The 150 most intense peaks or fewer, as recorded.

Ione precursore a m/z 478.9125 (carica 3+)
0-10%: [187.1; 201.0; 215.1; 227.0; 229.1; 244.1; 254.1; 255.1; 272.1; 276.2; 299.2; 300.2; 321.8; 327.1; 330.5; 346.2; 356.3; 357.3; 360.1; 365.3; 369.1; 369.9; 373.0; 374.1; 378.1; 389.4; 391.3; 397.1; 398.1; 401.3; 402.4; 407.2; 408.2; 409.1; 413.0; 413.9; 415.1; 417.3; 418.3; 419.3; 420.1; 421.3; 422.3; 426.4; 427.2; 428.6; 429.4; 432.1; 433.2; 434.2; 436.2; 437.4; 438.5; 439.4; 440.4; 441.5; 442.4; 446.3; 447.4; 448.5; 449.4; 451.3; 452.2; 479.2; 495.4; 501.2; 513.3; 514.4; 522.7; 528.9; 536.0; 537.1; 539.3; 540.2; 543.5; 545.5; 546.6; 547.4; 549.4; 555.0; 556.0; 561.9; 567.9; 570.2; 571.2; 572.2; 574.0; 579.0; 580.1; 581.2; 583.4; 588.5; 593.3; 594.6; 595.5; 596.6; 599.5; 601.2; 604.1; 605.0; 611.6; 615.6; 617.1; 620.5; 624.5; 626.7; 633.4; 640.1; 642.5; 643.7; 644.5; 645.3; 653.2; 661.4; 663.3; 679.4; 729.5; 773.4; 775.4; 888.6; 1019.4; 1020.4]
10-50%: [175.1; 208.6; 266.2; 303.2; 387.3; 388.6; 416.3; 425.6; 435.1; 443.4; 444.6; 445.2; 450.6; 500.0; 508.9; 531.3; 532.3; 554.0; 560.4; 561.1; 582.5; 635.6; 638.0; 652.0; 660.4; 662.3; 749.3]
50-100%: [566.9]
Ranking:
1) (fo)-NEFKDLEDIKR (prob. 85%)
PTMs: formylation on the N-terminus
Calculated monoisotopic mass: 1433.7151 Da
Precursor mass error: +0.4 ppm
Explained intensity: 41%
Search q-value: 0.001
Precursor neutral mass: 1433.716 Da
Order taken from the database: N1-E2
Marked peaks:
* 175.1 = y1
* 208.6 = y3²⁺
* 244.1 = a2
* 266.2 = y4²⁺
* 272.1 = b2
* 303.2 = y2
* 321.8 = y5-H2O²⁺
* 387.3 = y6²⁺
* 388.6 = y9³⁺ or b6²⁺
* 416.3 = y3
* 445.2 = y7²⁺
* 500.0 = y8-H2O²⁺
* 508.9 = y8²⁺
* 531.3 = y4
* 532.3 = y4 isotope
* 566.9 = b9²⁺
* 582.5 = y9²⁺
* 660.4 = y5
* 661.4 = y5 isotope
* 662.3 = b5
* 663.3 = b5 isotope
* 773.4 = y6
* 775.4 = b6
* 888.6 = y7
* 1019.4 = b8
* 1020.4 = b8 isotope

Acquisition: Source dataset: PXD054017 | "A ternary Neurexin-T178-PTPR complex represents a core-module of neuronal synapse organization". The study's record names Mus musculus and Rattus norvegicus. Recorded for this sample: material: brain membrane fraction; treatment: affinity purification with anti-NRX1-3; method: Orbitrap Elite, CID top10. Protein digestion was performed with trypsin. The spectra were recorded with CID fragmentation. The fragment scans are low resolution (about ±0.5 m/z).